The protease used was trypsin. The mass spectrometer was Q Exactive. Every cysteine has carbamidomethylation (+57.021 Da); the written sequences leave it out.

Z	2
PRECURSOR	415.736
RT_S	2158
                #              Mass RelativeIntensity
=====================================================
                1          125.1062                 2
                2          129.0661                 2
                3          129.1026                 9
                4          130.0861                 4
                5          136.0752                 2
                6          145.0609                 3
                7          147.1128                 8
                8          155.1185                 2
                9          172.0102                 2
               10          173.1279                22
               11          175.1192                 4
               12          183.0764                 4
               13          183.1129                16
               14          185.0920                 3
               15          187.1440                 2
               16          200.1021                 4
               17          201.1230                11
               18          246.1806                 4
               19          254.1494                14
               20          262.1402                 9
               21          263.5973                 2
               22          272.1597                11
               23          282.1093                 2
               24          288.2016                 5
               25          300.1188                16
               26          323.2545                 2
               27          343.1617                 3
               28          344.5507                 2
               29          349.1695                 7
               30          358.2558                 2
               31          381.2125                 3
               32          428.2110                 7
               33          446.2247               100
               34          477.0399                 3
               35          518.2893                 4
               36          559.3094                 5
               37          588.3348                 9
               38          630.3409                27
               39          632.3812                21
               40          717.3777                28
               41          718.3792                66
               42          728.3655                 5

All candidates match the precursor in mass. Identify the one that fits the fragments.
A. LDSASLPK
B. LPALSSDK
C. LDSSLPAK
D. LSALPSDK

Answer: D
b and y ion matches: 2 for A, 4 for B, 2 for C and 9 for D.

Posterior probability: 0.99
Assignments:
129.1026: y1-H2O
130.0861: y1-NH3
147.1128: y1
173.1279: a2
183.1129: b2-H2O
185.0920: int. PS
201.1230: b2
254.1494: b3-H2O
262.1402: y2
272.1597: b3
282.1093: int. PSD-H2O
300.1188: int. PSD
349.1695: y3
428.2110: y4-H2O
446.2247: y4
559.3094: y5
630.3409: y6
717.3777: y7